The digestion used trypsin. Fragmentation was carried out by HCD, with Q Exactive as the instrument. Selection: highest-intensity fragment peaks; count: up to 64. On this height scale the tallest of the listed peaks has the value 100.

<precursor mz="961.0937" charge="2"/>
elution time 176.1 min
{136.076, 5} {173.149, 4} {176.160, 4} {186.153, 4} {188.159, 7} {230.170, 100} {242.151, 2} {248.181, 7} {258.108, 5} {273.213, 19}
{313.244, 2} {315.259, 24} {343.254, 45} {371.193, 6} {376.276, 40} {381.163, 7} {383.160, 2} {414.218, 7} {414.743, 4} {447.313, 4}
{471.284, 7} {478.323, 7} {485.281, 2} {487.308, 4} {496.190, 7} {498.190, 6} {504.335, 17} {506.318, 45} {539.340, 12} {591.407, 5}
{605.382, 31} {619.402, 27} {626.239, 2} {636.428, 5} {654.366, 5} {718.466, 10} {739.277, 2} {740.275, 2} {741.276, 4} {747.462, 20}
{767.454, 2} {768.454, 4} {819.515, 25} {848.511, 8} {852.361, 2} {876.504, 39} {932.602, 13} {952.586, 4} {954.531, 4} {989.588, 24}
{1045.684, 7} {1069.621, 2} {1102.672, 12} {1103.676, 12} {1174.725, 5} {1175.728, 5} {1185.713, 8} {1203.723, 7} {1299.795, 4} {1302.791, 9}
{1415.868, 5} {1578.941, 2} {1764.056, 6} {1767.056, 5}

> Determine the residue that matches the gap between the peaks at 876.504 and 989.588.
The spacing comes out at 113.084. That corresponds to leucine or isoleucine (L/I), residue mass 113.084.

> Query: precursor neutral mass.
Result 1920.173 Da; calc: (m/z − 1.00728) × 2.

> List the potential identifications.
#1 [+229.1629]-LYLQELITITQK[+229.1629] (99%)

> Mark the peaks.
immonium Y at 136.076 | whole tag at 230.170 | LQ internal at 242.151 | QE internal at 258.108 | a1 at 315.259 | b1 at 343.254 | LQE internal at 371.193 | y1 at 376.276 | a2 at 478.323 | y2-17 at 487.308 | y2 at 504.335 | b2 at 506.318 | a3 at 591.407 | y3 at 605.382 | b3 at 619.402 | y4 at 718.466 | b4 at 747.462 | y5 at 819.515 | a5 at 848.511 | b5 at 876.504 | y6 at 932.602 | prec-17^2 at 952.586 | b6 at 989.588 | y7 at 1045.684 | b7 at 1102.672 | b7 isotope at 1103.676 | y8 at 1174.725 | a8 at 1175.728 | b8-18 at 1185.713 | b8 at 1203.723 | y9 at 1302.791 | y10 at 1415.868 | y11 at 1578.941

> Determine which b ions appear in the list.
b1, b2, b3, b4, b5, b6, b7 and b8.

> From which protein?
Proteasome adapter and scaffold protein ECM29 (ECPAS, Q5VYK3), residues 1523 to 1534.